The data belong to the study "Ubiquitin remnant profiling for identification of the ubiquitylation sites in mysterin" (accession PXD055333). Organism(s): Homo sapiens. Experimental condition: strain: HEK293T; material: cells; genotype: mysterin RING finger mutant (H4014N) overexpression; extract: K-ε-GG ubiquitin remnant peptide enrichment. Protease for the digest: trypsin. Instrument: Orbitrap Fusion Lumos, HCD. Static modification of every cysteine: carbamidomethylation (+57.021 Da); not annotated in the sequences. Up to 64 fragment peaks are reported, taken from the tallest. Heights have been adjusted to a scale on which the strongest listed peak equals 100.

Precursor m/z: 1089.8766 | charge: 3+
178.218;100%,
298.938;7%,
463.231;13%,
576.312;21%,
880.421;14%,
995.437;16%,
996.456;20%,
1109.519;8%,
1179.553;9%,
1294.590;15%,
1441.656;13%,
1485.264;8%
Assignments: 880.421: y7, 995.437: y8, 1179.553: y10, 1294.590: y11, 1441.656: y12, 463.231: b3, 576.312: b4
ID: GYK(+114.04)IPVIENLGATLDQFDAIDFSDNEIR
Confidence in the match: 90%
Could also be: n/a
Calculated mass: 3266.6095 Da; Precursor mass error: -0.5 ppm; Bonds covered: 7 of 27; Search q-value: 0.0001; Source protein: U2 small nuclear ribonucleoprotein A' (SNRPA1, P09661); Position in protein: 28-55; Organism: Homo sapiens; Neutral mass: 3266.608 Da; Order not fixed by the main ion series: G1-K3, P5-Q16, A19-I20, F22-R28